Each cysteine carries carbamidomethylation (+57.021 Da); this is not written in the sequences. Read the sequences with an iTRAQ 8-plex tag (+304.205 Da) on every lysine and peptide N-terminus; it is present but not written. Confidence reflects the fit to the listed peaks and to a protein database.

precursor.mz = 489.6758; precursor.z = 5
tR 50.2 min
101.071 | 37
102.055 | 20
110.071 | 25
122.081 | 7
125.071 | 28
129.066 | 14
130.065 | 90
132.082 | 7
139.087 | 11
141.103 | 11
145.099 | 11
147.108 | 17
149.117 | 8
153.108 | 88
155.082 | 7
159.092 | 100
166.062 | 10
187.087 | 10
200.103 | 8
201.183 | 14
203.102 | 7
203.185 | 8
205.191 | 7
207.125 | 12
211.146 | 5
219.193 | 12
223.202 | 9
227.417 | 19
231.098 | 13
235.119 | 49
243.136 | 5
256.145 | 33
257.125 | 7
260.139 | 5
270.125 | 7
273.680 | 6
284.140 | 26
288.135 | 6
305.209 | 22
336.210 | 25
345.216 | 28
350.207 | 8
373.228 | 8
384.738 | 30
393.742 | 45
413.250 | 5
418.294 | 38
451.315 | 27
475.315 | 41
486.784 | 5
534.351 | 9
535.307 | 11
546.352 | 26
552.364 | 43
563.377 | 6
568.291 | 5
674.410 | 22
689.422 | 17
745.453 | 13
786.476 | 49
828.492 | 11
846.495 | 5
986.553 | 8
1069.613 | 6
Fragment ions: 101.07: immonium Q, 102.06: immonium E, 110.07: immonium H, 129.07: int GA, 159.09: immonium W, 200.10: int AQ, 203.10: int TE-CO, 207.13: int PH-CO, 231.10: int TE, 235.12: int PH, 256.15: int PW-CO, 257.13: int GAQ, 260.14: int TW-CO, 270.13: int TW-H2O, 284.14: int PW, 288.14: int TW, 305.21: whole tag, 336.21: y3-H2O++, 345.22: y3++, 384.74: y4-H2O++, 393.74: y4++, 418.29: b1, 451.32: y1, 475.32: b2, 486.78: y5++, 534.35: y2-H2O, 535.31: y6++, 546.35: b3, 552.36: y2, 674.41: b4, 689.42: y3, 745.45: b5, 786.48: y4, 828.49: b6-H2O, 846.50: b6, 1069.61: y6
Best match: LGAQATWTELPWPHTK (confident, 99%)
Intensity explained: 66%; Backbone bonds with an ion: 12 of 15; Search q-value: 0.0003; Observed mass: 2443.343 Da; Stretches of unproven order: W7-L10

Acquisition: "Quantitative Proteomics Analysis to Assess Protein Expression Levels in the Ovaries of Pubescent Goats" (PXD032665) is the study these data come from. Material from Capra hircus was analysed. The sample: strain: Anhui white goat; material: ovary; itraq mix: prepubertal and pubertal ovaries. Proteins were subjected to digestion with trypsin. Instrument: Q Exactive HF.